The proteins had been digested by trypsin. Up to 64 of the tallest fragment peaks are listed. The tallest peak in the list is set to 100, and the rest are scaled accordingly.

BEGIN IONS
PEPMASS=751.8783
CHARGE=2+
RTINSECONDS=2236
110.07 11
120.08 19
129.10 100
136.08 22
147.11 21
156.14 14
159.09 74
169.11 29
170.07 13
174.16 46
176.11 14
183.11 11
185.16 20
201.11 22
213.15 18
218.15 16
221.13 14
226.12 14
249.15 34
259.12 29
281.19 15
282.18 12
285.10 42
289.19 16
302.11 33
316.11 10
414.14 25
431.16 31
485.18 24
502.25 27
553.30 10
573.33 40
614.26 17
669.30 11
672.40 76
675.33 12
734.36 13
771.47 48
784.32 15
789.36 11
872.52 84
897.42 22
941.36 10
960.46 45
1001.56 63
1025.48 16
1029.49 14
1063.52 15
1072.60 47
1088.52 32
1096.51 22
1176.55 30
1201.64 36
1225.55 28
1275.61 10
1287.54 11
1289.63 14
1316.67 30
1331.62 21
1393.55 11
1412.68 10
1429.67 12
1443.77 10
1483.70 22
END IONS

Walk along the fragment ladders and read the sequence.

The neutral mass calculated from the precursor m/z 751.8783 and charge 2+ is 1501.742 Da.

y-ion series, C-terminus onward, starting at 19.018 (water plus a proton):
y2 218.15: +199.13 = a mass that would fit A + K
y3 289.19: +71.04 = A
y(n) 573.33: +284.14 = a mass that would fit F + H, or Q + R
y(n) 672.40: +99.07 = V
y(n) 771.47: +99.07 = V
y(n) 872.52: +101.05 = T
y(n) 1001.56: +129.04 = E
y(n) 1072.60: +71.04 = A
y(n) 1201.64: +129.04 = E
y(n) 1316.67: +115.03 = D
Whole peptide (MH+) minus the last y ion: 186.08 = W

b-ion ladder, read starting at the N-terminus, from a single proton (1.007):
b2 302.11: +301.10 = a mass that would fit D + W
b3 431.16: +129.05 = E

What the steps support is WDEAETVV<gap 284.14>A<gap 199.13>; they leave the rest open.

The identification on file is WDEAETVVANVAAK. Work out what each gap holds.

- ANV: calculated 284.148, observed 284.14
- AK: calculated 199.132, observed 199.13
Whole peptide: calculated 1501.741 Da, measured 1501.742.

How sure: 99%
Labelled peaks: 218.15 -> y2; 289.19 -> y3; 573.33 -> y6; 672.40 -> y7; 771.47 -> y8; 872.52 -> y9; 1001.56 -> y10; 1072.60 -> y11; 1201.64 -> y12; 1316.67 -> y13; 302.11 -> b2; 431.16 -> b3; 129.10 -> y1-H2O; 316.11 -> int(DEA); 159.09 -> W immonium